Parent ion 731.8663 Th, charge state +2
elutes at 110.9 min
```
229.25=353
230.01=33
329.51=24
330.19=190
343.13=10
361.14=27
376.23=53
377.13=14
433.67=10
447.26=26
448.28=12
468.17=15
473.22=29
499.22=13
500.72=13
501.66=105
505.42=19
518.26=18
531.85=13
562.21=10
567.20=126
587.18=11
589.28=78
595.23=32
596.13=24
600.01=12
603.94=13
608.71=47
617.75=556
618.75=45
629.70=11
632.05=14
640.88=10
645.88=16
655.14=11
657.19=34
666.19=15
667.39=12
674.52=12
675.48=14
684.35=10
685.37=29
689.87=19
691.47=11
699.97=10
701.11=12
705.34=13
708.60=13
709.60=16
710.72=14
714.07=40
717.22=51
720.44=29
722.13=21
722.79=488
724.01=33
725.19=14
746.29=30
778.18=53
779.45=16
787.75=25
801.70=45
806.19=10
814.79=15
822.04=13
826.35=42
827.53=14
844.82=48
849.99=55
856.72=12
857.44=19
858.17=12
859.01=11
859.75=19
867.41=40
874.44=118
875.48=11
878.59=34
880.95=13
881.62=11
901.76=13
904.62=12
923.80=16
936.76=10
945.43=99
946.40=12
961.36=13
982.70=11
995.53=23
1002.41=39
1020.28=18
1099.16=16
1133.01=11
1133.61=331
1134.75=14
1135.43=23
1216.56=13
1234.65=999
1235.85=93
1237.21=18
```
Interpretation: (+229.16)-QDC(+57.02)IQAGMTPL (high)
Modifications: a TMT 6/10/11-plex tag on the N-terminus and carbamidomethylation on C3
Monoisotopic mass: 1461.7159 Da
Cleavages seen: 7 of 10
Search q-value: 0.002
From protein: Sterol 4-C-methyltransferase strm-1 (PAPYR_9081, A0ABQ8UBX8)
Species: Paratrimastix pyriformis
Precursor neutral mass: 1461.718 Da
Peptide ends: one end was not made by the enzyme
Residues whose order the peaks leave open: Q1-D2, C3-I4, P10-L11
Fragment ions:
229.25: y2
330.19: y3 or a1
473.22: b2
589.28: y6
717.22: y7
722.79: prec-H2O++
746.29: b4
874.44: b5
875.48: b5 iso1
945.43: b6
946.40: b6 iso1
1002.41: b7
1133.61: b8
1134.75: b8 iso1
1234.65: b9

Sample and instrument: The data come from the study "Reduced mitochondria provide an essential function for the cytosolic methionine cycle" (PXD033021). Sample: Paratrimastix pyriformis. Recorded for this sample: material: cells; tmt channels: differential centrifugation subcellular fractions (LOPIT). The proteins had been digested by trypsin. Fragmentation by CID; spectra measured on Orbitrap Fusion. Expect fragment mass errors of up to 0.5 m/z.